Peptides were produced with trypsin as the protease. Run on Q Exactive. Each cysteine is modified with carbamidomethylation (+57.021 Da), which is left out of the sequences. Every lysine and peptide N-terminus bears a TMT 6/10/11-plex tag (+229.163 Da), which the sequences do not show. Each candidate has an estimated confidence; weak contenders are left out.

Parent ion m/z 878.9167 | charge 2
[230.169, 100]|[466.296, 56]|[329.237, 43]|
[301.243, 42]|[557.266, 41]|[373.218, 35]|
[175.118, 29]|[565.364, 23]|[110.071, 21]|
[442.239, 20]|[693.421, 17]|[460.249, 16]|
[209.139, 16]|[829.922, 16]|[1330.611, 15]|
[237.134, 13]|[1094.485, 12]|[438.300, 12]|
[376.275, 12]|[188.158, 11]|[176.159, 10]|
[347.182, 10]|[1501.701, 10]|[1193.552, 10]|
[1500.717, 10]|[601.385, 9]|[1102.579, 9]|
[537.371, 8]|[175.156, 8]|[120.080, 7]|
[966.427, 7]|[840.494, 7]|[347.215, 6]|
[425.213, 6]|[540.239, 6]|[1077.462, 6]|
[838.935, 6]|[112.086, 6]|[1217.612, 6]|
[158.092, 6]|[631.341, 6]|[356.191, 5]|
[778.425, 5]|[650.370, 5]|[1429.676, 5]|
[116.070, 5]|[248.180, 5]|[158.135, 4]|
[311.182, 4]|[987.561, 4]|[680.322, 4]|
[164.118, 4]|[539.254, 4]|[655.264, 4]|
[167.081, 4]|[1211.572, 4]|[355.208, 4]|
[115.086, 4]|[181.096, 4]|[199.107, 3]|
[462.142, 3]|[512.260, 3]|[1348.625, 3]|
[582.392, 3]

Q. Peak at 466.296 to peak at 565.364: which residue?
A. The spacing of 99.068 matches valine (V), whose residue mass is 99.068.

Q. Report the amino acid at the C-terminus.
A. R, arginine.

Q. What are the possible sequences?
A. VHVQFFDDS(+79.97)PTR - very strong, 99%

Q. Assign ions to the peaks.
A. 110.07 is immonium H | 112.09 is immonium R-NH3 | 120.08 is immonium F | 158.09 is y1-NH3 | 175.12 is y1 | 181.10 is internal-PT-H2O | 199.11 is internal-PT | 209.14 is internal-HV-CO | 230.17 is tag ion | 237.13 is internal-HV | 301.24 is a1 | 329.24 is b1 | 355.21 is y3-H2O | 356.19 is y3-NH3 | 373.22 is y3 | 438.30 is a2 | 442.24 is y4-H3PO4 | 466.30 is b2 | 512.26 is internal-HVQF | 537.37 is a3 | 557.27 is y5-H3PO4 | 565.36 is b3 | 693.42 is b4 | 829.92 is precursor-H3PO4²⁺ | 840.49 is b5 | 966.43 is y8-H3PO4 | 987.56 is b6 | 1094.49 is y9-H3PO4 | 1102.58 is b7 | 1193.55 is y10-H3PO4 | 1217.61 is b8 | 1330.61 is y11-H3PO4

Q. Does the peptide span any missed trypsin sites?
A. No.

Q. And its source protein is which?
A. DNA mismatch repair protein Msh6 (MSH6, P52701), residues 129 to 140.

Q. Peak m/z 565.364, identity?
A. Assignment for m/z 565.364: b3, i.e. the first 3 residues (VHV), charge 1+.